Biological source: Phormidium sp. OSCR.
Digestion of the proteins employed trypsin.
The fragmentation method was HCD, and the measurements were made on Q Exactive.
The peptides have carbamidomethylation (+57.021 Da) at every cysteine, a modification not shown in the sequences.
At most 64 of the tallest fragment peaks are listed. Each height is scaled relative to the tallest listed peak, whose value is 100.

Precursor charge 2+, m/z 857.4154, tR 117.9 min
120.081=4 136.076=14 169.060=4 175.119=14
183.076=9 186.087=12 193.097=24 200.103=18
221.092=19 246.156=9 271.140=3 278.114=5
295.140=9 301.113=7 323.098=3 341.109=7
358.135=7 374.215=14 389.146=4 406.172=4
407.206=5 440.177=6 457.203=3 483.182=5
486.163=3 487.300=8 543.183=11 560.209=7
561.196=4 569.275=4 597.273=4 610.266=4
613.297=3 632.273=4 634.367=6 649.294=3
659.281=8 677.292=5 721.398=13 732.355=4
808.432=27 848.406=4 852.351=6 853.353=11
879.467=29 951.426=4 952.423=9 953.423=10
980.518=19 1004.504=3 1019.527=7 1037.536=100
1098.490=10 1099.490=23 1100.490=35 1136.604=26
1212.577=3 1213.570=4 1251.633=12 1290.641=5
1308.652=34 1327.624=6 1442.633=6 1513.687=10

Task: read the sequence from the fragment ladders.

Neutral precursor mass: 1712.816 Da, from m/z 857.4154 at charge 2+.

Starting from water plus a proton (19.018), the y series reads from the C-terminus:
y1 175.119: +156.101 = R
y2 246.156: +71.037 = A
y3 374.215: +128.059 = Q
y4 487.300: +113.085 = L/I
y5 634.367: +147.067 = F
y6 721.398: +87.031 = S
y7 808.432: +87.034 = S
y8 879.467: +71.035 = A
y9 980.518: +101.051 = T
y10 1037.536: +57.018 = G
y11 1136.604: +99.068 = V
y12 1251.633: +115.029 = D
y13 1308.652: +57.019 = G
Difference between MH+ and the last y ion: 405.17 = residues not identified by this step

Starting from a proton (1.007), the b series reads from the N-terminus:
b2 221.092: +220.085 = a gap, perhaps G + Y
b3 278.114: +57.022 = G
b4 406.172: +128.058 = Q
b ion 677.292: +271.120 = a gap, perhaps D + R

Sequence with mass gaps: (220.085 Da)GQGDVGTASSFLQAR. L stands for leucine or isoleucine, which have the same mass.

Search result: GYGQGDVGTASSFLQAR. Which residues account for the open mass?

220.085: GY, 220.085 by calculation
Peptide mass: 1712.812 Da (calculated).

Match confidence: firm
Ions assigned: imm F 120.081, imm Y 136.076, y1 175.119, int GQ 186.087, a2 193.097, int QA 200.103, b2 221.092, y2 246.156, b3 278.114, int QGD 301.113, int GQGD 358.135, y3 374.215, b4-NH3 389.146, b4 406.172, y4 487.300, b6-H2O 560.209, b6-NH3 561.196, y5 634.367, a7 649.294, b7-H2O 659.281, b7 677.292, y6 721.398, y7 808.432, precursor-H2O^2 848.406, y8 879.467, y9 980.518, y10-H2O 1019.527, y10 1037.536, y11 1136.604, y12 1251.633, y13-H2O 1290.641, y13 1308.652